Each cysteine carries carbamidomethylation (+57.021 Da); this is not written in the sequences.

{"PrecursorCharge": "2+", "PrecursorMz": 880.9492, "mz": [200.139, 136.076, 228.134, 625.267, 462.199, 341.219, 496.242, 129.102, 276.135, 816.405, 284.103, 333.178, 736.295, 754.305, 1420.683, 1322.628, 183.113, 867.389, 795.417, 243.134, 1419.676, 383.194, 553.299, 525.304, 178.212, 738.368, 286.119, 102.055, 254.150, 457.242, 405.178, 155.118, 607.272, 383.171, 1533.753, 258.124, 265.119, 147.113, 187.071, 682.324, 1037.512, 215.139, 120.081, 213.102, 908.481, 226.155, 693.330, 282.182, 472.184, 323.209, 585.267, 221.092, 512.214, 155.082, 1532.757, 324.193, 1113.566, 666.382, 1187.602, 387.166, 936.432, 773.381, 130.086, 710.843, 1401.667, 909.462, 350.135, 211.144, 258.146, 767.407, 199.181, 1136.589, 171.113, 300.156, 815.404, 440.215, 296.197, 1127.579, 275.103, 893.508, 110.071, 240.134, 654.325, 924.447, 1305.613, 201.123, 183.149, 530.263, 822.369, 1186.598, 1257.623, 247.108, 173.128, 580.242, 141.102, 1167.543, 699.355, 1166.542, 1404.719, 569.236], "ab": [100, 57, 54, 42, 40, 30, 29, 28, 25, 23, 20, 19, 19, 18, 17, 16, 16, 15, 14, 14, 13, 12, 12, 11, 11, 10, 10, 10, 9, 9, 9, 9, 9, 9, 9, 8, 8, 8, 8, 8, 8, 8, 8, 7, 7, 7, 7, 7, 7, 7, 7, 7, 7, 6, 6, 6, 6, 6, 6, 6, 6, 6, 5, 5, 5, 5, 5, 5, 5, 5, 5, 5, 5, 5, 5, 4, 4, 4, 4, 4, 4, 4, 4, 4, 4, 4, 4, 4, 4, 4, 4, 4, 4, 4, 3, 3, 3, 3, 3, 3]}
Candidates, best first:
- NLLPWVEGLLEYGEK picked at isotope +1 (probable, 90%)
Modifications: none
Calculated monoisotopic mass: 1758.9192 Da
Fragment annotation:
immonium E	102.06
y1-H2O	129.10
y1-NH3	130.09
immonium Y	136.08
y1	147.11
GL internal	171.11
LP-CO internal	183.15
EG internal	187.07
a2	200.14
LP internal	211.14
LE-CO internal	215.14
YG internal	221.09
b2	228.13
LE internal	243.13
y2-H2O	258.15
EGL internal	300.16
b3-H2O	323.21
b3-NH3	324.19
y3	333.18
b3	341.22
EYG internal	350.14
y4	496.24
y5-H2O	607.27
y6	738.37
y8	908.48
y9	1037.51
y10	1136.59
y11-NH3	1305.61

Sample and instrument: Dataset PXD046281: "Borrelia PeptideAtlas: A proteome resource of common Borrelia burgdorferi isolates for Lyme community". Derived from Borreliella burgdorferi. Sample conditions: run type: fraction series; strain: B31-5A4; extract: total proteome, high pH reversed-phase fractionation; fraction: fraction 7.